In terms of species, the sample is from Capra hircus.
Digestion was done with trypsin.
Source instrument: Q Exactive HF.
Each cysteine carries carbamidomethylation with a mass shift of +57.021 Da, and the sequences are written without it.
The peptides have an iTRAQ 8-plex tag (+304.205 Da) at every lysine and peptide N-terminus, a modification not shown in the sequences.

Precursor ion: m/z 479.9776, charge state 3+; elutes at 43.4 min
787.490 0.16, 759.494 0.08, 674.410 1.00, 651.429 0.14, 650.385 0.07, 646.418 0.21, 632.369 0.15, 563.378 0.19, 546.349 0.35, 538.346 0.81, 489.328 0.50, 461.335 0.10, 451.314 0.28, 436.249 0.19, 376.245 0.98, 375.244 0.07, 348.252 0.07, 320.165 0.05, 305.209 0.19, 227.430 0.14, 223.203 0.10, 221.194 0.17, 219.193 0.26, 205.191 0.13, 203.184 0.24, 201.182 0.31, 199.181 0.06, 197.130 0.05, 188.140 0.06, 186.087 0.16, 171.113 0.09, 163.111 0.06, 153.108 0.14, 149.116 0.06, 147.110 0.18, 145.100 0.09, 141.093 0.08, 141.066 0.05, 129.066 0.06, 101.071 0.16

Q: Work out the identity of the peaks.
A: imm Q (101.071), internal LG (171.113), internal GQ (186.087), intact tag (305.209), a1 (348.252), b1 (376.245), y1 (451.314), a2 (461.335), b2 (489.328), y2 (538.346), b3 (546.349), a4 (646.418), y3 (651.429), b4 (674.410), a5 (759.494), b5 (787.490)

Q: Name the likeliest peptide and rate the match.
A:
1. ALGQLISK, firm, 99%

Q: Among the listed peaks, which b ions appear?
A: b1, b2, b3, b4 and b5.

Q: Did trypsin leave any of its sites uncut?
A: None present.

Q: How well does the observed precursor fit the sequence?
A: Expected m/z 479.9798; deviation -4.6 ppm.